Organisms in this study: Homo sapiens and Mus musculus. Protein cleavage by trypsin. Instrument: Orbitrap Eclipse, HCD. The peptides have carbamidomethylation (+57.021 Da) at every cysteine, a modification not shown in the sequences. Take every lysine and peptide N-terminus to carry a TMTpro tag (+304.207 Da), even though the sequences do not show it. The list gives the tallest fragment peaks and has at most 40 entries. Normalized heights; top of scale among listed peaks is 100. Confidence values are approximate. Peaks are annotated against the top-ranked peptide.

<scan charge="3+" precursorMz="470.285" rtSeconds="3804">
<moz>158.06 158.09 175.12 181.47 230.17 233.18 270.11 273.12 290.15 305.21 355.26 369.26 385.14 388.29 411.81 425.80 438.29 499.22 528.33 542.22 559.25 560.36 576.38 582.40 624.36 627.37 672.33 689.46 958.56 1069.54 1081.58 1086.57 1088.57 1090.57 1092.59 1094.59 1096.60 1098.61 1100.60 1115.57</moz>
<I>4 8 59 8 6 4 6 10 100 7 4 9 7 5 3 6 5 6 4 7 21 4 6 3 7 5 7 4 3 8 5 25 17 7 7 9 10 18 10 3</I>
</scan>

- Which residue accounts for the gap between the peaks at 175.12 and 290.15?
  The gap amounts to 115.03; the matching residue is aspartate (D) at residue mass 115.03.

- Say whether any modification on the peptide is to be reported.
  No modifications to list.

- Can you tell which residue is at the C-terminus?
  Arginine, written R.

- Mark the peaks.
  158.09 y1-NH3 | 175.12 y1 | 270.11 internal-PGD | 273.12 y2-NH3 | 290.15 y2 | 305.21 tag ion | 369.26 b1^2 | 385.14 internal-PGDD | 425.80 b2^2 | 542.22 y5-NH3 | 559.25 y5 | 560.36 b5^2 | 672.33 y6

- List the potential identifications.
  #1 KLPGDDR (fairly confident)

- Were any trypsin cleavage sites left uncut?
  Cleavage was missed after K1, for a total of 1.